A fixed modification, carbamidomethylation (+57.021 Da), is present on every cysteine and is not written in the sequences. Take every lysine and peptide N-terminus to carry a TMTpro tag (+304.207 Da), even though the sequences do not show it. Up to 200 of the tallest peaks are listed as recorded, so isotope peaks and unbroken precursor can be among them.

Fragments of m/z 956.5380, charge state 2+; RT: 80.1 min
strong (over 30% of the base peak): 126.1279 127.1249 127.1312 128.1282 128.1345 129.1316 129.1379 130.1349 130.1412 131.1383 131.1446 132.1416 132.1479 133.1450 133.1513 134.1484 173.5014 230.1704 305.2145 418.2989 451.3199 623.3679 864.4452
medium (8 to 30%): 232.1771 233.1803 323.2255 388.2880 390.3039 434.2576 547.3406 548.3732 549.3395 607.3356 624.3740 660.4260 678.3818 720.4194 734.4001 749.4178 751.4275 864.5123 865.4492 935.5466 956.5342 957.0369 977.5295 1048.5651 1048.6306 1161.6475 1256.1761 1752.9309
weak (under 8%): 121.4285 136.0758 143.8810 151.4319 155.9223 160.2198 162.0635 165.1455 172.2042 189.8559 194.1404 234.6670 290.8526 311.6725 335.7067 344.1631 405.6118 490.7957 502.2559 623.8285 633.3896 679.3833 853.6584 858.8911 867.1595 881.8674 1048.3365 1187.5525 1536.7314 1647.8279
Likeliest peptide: LMEADIAIQGDK
Certainty: 99%
Other possibilities: none close
Molecular formula: C71[13C]14H144N16[15N]4O26S; Calculated mass: 1911.0632 Da; Mass error: -0.9 ppm
Peak annotations:
126.1279,reporter
127.1249,reporter
127.1312,reporter
128.1282,reporter
128.1345,reporter
129.1316,reporter
129.1379,reporter
130.1349,reporter
130.1412,reporter
131.1383,reporter
131.1446,reporter
132.1416,reporter
132.1479,reporter
133.1450,reporter
133.1513,reporter
134.1484,reporter
305.2145,tag ion
390.3039,a1
418.2989,b1
451.3199,y1
549.3395,b2
623.3679,y3
624.3740,y3 iso1
678.3818,b3
679.3833,b3 iso1
734.4001,y4-NH3
749.4178,b4
751.4275,y4
864.4452,b5
864.5123,y5
865.4492,b5 iso1
935.5466,y6
956.5342,precursor²⁺
957.0369,precursor²⁺ iso1
977.5295,b6
1048.5651,b7
1048.6306,y7
1161.6475,b8

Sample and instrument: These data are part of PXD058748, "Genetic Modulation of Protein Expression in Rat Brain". The sample was sourced from Rattus norvegicus. Recorded for this sample: material: whole brain. The protease here was trypsin. Instrument = Orbitrap Fusion; fragmentation = HCD.